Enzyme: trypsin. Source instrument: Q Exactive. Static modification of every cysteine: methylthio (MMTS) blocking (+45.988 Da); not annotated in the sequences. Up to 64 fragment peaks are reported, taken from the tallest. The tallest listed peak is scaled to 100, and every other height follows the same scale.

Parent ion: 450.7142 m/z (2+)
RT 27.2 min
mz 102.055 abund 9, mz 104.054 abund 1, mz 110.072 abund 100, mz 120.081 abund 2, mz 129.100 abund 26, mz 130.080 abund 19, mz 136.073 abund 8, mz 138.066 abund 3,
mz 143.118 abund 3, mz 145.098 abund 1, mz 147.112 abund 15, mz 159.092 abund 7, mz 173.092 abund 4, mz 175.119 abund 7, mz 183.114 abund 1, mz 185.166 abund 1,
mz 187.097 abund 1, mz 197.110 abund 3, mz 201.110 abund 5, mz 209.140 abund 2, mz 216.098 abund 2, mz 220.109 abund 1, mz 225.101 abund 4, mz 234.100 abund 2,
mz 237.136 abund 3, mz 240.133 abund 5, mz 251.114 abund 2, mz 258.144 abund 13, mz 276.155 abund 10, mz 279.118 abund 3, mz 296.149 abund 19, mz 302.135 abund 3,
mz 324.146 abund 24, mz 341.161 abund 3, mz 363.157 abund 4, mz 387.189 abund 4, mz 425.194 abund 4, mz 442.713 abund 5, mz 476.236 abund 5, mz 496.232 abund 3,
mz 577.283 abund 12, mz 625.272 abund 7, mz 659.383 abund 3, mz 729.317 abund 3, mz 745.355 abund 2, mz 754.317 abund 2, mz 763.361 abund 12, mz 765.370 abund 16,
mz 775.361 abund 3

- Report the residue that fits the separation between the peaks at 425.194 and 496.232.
  Gap 71.038: alanine (A), residue mass 71.037.

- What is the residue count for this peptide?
  Residue count: 7.

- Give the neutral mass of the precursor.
  The calculation (m/z − 1.00728) × 2 returns 899.414 Da.

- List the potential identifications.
  HWTAEEK (prob. 99%)

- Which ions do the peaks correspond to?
  102.055 [Imm-E], 110.072 [Imm-H], 145.098 [internal TA-CO], 147.112 [y1], 159.092 [Imm-W], 173.092 [internal TA], 258.144 [y2-H2O], 276.155 [y2], 296.149 [a2], 302.135 [internal TAE], 324.146 [b2], 387.189 [y3-H2O], 425.194 [b3], 476.236 [y4], 496.232 [b4], 577.283 [y5], 625.272 [b5], 745.355 [y6-H2O], 754.317 [b6], 763.361 [y6]